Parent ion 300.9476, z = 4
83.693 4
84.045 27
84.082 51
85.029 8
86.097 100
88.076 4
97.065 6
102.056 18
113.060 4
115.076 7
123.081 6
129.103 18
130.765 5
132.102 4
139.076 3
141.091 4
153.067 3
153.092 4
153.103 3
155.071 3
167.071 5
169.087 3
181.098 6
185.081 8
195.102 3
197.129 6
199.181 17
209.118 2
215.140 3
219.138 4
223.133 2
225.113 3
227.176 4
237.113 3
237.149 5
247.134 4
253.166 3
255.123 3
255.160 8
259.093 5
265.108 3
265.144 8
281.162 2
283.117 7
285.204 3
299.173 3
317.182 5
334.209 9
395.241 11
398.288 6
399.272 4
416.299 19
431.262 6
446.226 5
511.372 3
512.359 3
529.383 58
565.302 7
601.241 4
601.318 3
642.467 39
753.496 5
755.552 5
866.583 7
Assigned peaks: 132.102 y1 +L, 416.299 y3 +RK, 529.383 y4 +I, 642.467 y5 +L, 755.552 y6 +L, 317.182 b3 +KST, 446.226 b4 +E, 398.288 y3-H2O, 399.272 y3-NH3, 511.372 y4-H2O, 512.359 y4-NH3, 866.583 y7-H2O, 299.173 b3-H2O, 199.181 int(LL-CO), 227.176 int(LL), 285.204 int(RK), 84.045 Imm-E-H2O, 84.082 Imm-K-NH3, 86.097 Imm-L/I, 102.056 Imm-E
Sequences that fit:
  KSTELLIRKL 99%
Mods: none
Chemical formula: C54H101N15O15
Calculated monoisotopic mass: 1199.7602 Da
Error: +0.9 ppm
Cleavages seen: 6 of 9
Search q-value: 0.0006
Measured neutral mass: 1199.761 Da

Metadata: Sample organism: Homo sapiens. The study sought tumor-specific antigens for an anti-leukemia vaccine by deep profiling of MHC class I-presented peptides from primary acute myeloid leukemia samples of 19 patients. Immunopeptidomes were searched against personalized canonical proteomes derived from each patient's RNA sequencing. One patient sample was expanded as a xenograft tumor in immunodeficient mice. Conditions of this sample: material: leukemic blasts; clinical group: acute myeloid leukemia; extract: MHC class I peptides. Data were acquired on peptides that had not been treated with a protease. The instrument in this experiment was Q Exactive HF.